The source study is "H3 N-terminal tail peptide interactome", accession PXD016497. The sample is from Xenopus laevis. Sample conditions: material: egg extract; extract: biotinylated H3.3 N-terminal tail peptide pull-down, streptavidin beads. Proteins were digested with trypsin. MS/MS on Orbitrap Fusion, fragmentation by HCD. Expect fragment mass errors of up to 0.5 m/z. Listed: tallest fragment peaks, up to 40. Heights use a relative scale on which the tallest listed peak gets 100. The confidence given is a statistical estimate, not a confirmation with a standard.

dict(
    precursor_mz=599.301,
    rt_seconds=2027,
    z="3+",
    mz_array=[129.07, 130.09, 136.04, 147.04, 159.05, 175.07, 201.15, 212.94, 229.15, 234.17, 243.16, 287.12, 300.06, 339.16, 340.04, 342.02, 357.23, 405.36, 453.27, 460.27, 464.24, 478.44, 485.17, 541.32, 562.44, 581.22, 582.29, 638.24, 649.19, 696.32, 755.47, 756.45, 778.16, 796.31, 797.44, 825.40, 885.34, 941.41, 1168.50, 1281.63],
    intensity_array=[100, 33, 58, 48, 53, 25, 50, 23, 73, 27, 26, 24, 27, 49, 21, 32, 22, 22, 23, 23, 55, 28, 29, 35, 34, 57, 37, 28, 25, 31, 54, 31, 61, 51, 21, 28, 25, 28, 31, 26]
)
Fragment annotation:
147.04 → y1 +K
562.44 → y5
339.16 → y6++ +D
778.16 → y7 +T
941.41 → y8 +Y
1168.50 → y10 +NL
1281.63 → y11 +I
755.47 → y13++ +PM
159.05 → b2 +TG
287.12 → b3 +Q
825.40 → b15++
129.07 → y1-H2O
136.04 → imm Y
Possible identities:
  TGQPMINLYTDKETGK (prob. 0.99)
Calculated mass: 1794.8822 Da; Matched intensity: 40%; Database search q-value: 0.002; Observed mass: 1794.881 Da; Order taken from the database: T1-G2, P4-M5, N7-L8, K12-G15